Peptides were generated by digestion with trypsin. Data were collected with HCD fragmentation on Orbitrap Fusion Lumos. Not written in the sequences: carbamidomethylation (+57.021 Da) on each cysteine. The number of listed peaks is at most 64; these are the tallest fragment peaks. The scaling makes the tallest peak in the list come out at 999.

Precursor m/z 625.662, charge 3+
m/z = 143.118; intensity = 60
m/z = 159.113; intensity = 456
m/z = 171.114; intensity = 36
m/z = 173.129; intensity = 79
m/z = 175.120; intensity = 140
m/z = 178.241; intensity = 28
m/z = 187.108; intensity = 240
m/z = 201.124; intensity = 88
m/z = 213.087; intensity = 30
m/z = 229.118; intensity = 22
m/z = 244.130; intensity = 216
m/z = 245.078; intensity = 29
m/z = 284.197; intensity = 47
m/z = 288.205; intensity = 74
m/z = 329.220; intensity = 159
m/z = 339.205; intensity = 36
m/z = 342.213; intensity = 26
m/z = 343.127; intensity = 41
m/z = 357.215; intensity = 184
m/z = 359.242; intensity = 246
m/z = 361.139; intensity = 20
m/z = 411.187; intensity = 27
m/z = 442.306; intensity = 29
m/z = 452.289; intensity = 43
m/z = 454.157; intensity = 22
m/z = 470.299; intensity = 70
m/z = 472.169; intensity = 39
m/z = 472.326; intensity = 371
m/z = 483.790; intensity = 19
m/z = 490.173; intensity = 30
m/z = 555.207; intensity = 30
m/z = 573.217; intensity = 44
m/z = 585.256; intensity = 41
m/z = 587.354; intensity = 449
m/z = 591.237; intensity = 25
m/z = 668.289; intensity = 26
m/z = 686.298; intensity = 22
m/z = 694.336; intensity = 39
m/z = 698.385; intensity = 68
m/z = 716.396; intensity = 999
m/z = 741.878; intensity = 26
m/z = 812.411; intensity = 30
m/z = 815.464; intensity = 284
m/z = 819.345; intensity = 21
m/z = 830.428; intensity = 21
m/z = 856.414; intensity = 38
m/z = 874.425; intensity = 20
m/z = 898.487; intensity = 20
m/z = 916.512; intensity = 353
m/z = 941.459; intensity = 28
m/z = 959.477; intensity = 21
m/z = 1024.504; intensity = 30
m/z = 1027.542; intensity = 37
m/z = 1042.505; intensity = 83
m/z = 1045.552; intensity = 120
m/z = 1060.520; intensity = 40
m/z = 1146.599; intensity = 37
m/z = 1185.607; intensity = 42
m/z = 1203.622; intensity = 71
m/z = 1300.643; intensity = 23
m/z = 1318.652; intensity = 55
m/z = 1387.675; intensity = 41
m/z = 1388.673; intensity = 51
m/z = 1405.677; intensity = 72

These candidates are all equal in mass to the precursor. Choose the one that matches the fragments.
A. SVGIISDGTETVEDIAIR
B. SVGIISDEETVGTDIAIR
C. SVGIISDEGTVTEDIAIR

A; SVGIISDGTETVEDIAIR. b and y ion matches: 20 for A, 12 for B and 15 for C.

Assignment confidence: high
Peak annotations:
* 143.118 = GI-28 internal
* 159.113 = a2
* 171.114 = GI internal
* 173.129 = IS-28 internal
* 175.120 = y1
* 187.108 = b2
* 201.124 = IS internal
* 229.118 = VE internal
* 244.130 = b3
* 245.078 = ED internal
* 284.197 = GII internal
* 288.205 = y2
* 329.220 = a4
* 339.205 = b4-18
* 342.213 = y3-17
* 357.215 = b4
* 359.242 = y3
* 361.139 = SDGT internal
* 442.306 = a5
* 452.289 = b5-18
* 470.299 = b5
* 472.326 = y4
* 587.354 = y5
* 694.336 = y13-18^2
* 698.385 = y6-18
* 716.396 = y6
* 812.411 = b9-18
* 815.464 = y7
* 830.428 = b9
* 916.512 = y8
* 941.459 = b10-18
* 959.477 = b10
* 1027.542 = y9-18
* 1042.505 = b11-18
* 1045.552 = y9
* 1060.520 = b11
* 1146.599 = y10
* 1185.607 = y11-18
* 1203.622 = y11
* 1300.643 = y12-18
* 1318.652 = y12
* 1387.675 = y13-18
* 1388.673 = y13-18 iso1
* 1405.677 = y13